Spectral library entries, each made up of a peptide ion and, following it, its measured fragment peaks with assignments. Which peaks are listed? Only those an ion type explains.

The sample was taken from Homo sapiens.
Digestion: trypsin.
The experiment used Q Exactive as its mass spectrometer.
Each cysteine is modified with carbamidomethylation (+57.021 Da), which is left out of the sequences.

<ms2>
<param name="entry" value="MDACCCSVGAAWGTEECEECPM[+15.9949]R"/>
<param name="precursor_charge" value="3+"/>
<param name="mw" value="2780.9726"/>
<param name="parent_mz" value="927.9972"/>
<masses>159.091 175.118 247.074 321.069 355.207 419.122 419.206 515.239 579.235 644.282 708.281 773.324 837.320 984.306 997.343 1041.323 1126.395 1183.408 1255.432 1292.483 1413.503</masses>
<heights>62 18 11 7 37 9 100 24 88 26 46 18 48 19 62 14 42 18 30 7 70</heights>
<label>"W immonium" "y1" "b2" "internal CC" "y3-CH4SO" "internal EEC" "y3" "y4-CH4SO" "y4" "y5-CH4SO" "y5" "y6-CH4SO" "y6" "b8" "y7" "b9" "y8" "b11" "y9" "y10-CH4SO" "y11"</label>
</ms2>
Estimated confidence: secure